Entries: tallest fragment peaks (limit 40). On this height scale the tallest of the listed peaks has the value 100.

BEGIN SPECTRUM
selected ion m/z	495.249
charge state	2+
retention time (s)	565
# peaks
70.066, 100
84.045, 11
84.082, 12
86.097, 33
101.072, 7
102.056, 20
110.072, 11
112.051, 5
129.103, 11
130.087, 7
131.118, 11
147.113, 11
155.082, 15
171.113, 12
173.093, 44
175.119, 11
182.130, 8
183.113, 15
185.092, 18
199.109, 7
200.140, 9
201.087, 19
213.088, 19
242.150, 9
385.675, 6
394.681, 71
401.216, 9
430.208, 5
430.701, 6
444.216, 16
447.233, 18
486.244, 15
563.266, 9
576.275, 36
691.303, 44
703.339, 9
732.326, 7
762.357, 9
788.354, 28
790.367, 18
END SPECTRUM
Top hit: QVAQSEAEK - more likely than not, 80%
Neutral mass: 988.483 Da
Peak assignments:
m/z 84.045: E-H2O immonium
m/z 84.082: K-NH3 immonium
m/z 101.072: a1
m/z 102.056: E immonium
m/z 129.103: y1-H2O
m/z 130.087: y1-NH3
m/z 147.113: y1
m/z 200.140: a2
m/z 486.244: parent-H2O^2
m/z 563.266: y5
m/z 762.357: y7
Likely also present: AEPDESNAR, 2+, precursor 494.72. Ions: y1 175.119, b2 201.087, y4 447.233, y5 576.275, y6 691.303, y7 788.354

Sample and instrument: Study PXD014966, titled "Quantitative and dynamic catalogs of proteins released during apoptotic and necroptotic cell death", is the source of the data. The sample comes from Homo sapiens. Enzymatic digestion was performed using trypsin. Spectra were acquired by HCD fragmentation.